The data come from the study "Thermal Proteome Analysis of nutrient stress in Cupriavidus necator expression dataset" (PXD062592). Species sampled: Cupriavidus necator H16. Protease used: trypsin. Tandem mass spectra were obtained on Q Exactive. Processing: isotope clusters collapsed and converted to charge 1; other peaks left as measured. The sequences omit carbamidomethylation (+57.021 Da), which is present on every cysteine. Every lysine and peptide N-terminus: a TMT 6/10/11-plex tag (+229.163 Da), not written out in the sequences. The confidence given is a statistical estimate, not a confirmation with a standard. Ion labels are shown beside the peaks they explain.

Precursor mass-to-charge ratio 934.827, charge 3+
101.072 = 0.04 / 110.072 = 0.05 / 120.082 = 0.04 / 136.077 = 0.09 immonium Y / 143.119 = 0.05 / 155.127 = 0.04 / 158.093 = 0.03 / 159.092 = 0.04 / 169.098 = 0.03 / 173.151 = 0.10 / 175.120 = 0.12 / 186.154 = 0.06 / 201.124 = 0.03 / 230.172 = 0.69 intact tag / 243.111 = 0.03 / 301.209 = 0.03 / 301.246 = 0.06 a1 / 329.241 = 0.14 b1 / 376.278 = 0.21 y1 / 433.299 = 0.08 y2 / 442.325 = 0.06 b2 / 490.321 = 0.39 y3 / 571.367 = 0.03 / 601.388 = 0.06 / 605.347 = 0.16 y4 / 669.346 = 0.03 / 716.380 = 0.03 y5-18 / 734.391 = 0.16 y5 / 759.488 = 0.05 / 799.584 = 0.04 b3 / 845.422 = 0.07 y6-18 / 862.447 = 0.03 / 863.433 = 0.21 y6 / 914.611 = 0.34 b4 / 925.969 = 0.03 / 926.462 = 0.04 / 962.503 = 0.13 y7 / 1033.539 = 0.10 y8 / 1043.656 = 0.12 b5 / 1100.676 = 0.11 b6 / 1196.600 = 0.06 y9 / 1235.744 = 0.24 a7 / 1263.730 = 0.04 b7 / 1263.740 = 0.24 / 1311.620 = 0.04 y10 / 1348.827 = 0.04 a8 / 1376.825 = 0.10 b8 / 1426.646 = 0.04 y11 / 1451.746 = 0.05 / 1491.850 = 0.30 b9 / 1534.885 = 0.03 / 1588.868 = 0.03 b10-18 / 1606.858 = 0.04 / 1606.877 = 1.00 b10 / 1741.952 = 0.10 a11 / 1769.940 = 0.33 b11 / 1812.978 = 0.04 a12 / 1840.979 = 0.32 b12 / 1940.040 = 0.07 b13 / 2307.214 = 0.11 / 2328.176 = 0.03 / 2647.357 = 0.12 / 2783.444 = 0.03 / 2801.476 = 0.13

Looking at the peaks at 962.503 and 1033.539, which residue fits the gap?
Delta = 71.036; match: alanine (A) (residue mass 71.037).

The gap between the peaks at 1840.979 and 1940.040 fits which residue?
gap=99.061; residue=valine (V); residue mass=99.068

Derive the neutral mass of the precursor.
Result 2801.459 Da; calc: (m/z − 1.00728) × 3.

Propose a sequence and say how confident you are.
VLKDEGYIDDYAVQ(+0.98)EDGGK [very high]

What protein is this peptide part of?
Small ribosomal subunit protein uS8 (rpsH, Q0K633), residues 39 to 57.

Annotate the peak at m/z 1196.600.
The identity of the m/z 1196.600 peak is y9: the last 9 residues (YAVQEDGGK), charge 1+.